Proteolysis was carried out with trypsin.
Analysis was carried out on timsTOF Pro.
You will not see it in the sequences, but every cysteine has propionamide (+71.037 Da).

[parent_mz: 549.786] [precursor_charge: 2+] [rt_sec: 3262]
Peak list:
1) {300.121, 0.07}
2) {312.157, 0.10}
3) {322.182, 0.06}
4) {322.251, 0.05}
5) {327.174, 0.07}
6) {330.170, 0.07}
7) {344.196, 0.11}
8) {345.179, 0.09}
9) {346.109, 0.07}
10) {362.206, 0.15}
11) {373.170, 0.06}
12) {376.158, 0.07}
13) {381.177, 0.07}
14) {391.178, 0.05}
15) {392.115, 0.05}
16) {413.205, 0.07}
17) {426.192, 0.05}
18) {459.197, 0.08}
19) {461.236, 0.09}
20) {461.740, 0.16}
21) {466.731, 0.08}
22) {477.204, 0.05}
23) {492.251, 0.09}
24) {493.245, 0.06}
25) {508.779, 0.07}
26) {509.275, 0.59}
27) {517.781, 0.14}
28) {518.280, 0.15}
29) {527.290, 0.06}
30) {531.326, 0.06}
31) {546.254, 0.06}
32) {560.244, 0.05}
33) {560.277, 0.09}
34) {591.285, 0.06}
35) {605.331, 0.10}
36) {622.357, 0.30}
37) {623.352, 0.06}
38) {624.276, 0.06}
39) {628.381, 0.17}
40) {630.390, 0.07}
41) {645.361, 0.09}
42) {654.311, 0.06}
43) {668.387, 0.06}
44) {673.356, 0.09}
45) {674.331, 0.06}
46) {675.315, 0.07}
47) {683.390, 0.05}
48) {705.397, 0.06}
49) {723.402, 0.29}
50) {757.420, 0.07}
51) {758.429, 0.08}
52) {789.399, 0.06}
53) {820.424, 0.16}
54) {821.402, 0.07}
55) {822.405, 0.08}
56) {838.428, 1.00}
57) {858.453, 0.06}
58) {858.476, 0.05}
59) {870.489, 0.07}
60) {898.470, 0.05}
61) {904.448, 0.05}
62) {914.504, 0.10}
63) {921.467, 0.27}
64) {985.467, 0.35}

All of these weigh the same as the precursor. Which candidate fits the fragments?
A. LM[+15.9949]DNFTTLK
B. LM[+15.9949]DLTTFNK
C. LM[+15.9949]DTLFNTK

C, peptide LM[+15.9949]DTLFNTK. How many b and y ions does each candidate match? 6 for A, 7 for B and 9 for C.

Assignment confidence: 0.99
Interpreted peaks: b3-CH4SO = 312.157, internal DTL = 330.170, y3-H2O = 344.196, y3-NH3 = 345.179, y3 = 362.206, b3 = 376.158, b4-CH4SO = 413.205, b4-H2O = 459.197, b4 = 477.204, y4-NH3 = 492.251, y8 2+ = 493.245, y4 = 509.275, parent-CH4SO 2+ = 517.781, parent-CH4SO 2+ 13C = 518.280, y5-NH3 = 605.331, y5 = 622.357, b6-CH4SO = 673.356, y6-H2O = 705.397, y6 = 723.402, y7-H2O = 820.424, y7-NH3 = 821.402, y7 = 838.428, y8-CH4SO = 921.467, y8 = 985.467